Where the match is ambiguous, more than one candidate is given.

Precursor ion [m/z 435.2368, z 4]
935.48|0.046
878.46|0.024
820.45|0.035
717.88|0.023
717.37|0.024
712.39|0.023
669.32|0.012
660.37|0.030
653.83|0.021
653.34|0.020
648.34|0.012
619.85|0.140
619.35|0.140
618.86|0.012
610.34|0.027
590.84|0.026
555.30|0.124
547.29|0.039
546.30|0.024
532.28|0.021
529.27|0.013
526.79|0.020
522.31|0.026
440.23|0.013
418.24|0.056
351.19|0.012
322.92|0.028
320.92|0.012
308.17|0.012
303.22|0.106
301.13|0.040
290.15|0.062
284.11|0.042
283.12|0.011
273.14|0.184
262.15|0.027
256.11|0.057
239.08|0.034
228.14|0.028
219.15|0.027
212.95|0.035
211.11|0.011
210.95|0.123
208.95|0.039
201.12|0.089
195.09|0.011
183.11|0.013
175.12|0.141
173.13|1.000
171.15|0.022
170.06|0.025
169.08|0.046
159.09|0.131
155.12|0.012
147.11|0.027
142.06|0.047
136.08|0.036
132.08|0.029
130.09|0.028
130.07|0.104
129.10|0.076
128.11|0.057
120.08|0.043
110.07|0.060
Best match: SLNWGHRVQLQ(deam)DRK
Probability: 95%
Could also be: none close
PTMs: deamidation on Q11 | Calculated monoisotopic mass: 1736.9071 Da | Backbone bonds with an ion: 10 of 13 | Protein match: Thioredoxin reductase 2, mitochondrial (TXNRD2, Q9NNW7) | Location: 138-151 | Observed mass: 1736.918 Da | Order not shown by the fragments: S1-L2, R7-Q9
Fragment matches:
935.48|0.046 unknown
878.46|0.024 unknown
820.45|0.035 unknown
717.88|0.023 unknown
717.37|0.024 unknown
712.39|0.023 y11^2
669.32|0.012 unknown
660.37|0.030 y5
653.83|0.021 unknown
653.34|0.020 unknown
648.34|0.012 unknown
619.85|0.140 y10^2 13C
619.35|0.140 y10^2
618.86|0.012 unknown
610.34|0.027 y10-H2O^2
590.84|0.026 y9^2
555.30|0.124 unknown
547.29|0.039 y4
546.30|0.024 unknown
532.28|0.021 unknown
529.27|0.013 y4-H2O
526.79|0.020 unknown
522.31|0.026 y8^2
440.23|0.013 unknown
418.24|0.056 y3
351.19|0.012 int. GHR
322.92|0.028 unknown
320.92|0.012 unknown
308.17|0.012 unknown
303.22|0.106 y2
301.13|0.040 int. NW
290.15|0.062 unknown
284.11|0.042 unknown
283.12|0.011 unknown
273.14|0.184 int. NW-CO
262.15|0.027 unknown
256.11|0.057 unknown
239.08|0.034 unknown
228.14|0.028 int. LN
219.15|0.027 unknown
212.95|0.035 unknown
211.11|0.011 unknown
210.95|0.123 unknown
208.95|0.039 unknown
201.12|0.089 b2
195.09|0.011 int. GH
183.11|0.013 b2-H2O
175.12|0.141 unknown
173.13|1.000 a2
171.15|0.022 unknown
170.06|0.025 unknown
169.08|0.046 unknown
159.09|0.131 imm. W
155.12|0.012 unknown
147.11|0.027 y1
142.06|0.047 unknown
136.08|0.036 unknown
132.08|0.029 unknown
130.09|0.028 y1-NH3
130.07|0.104 unknown
129.10|0.076 y1-H2O
128.11|0.057 unknown
120.08|0.043 unknown
110.07|0.060 imm. H

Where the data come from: The sample comes from Homo sapiens. The sample was digested using trypsin. Fragment ions were generated by HCD.